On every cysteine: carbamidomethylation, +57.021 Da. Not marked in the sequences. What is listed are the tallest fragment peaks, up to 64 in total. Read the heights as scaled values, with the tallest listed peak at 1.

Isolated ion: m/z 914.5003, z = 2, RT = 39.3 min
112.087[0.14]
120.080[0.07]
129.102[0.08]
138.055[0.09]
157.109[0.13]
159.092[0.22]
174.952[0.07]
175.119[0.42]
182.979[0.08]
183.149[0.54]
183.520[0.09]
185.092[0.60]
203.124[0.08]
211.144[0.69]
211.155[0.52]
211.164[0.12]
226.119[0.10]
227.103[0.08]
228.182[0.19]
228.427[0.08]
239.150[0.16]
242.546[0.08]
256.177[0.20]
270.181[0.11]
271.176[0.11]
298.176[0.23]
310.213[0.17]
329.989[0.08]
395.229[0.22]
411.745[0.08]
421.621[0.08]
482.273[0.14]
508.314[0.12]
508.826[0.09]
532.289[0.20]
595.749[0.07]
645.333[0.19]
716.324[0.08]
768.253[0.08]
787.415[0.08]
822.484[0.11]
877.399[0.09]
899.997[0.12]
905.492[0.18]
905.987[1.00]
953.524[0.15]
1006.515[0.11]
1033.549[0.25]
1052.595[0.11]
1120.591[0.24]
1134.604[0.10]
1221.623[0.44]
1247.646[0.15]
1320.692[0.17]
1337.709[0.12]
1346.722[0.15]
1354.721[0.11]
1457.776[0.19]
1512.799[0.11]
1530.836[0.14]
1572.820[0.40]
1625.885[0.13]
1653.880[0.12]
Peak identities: 175.119 -> y1 +R; 1006.515 -> y8; 1247.646 -> y10 +QL; 1346.722 -> y11 +V; 1572.820 -> y13 +PE; 256.177 -> b2 +RV; 482.273 -> b4 +PE; 822.484 -> b7 +VQL; 411.745 -> b7^2; 953.524 -> b8 +M; 1052.595 -> b9 +V; 1354.721 -> b12 +QSS; 1653.880 -> b14 +WL; 157.109 -> y1-18; 271.176 -> y2-17; 239.150 -> b2-17; 228.182 -> a2; 1625.885 -> a14; 905.492 -> precursor-18^2; 905.987 -> precursor-17^2; 112.087 -> imm R-17; 159.092 -> imm W
Proposed sequence: RVPEVQLMVQSSWLR
Match confidence: high
Modified residues: none | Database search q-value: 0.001 | Precursor neutral mass: 1826.986 Da | Order not fixed by the main ion series: R1-V2, P3-E4, Q6-L7, Q10-S12, W13-L14

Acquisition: The protein sample was treated with trypsin for digestion. MS/MS acquired on Q Exactive.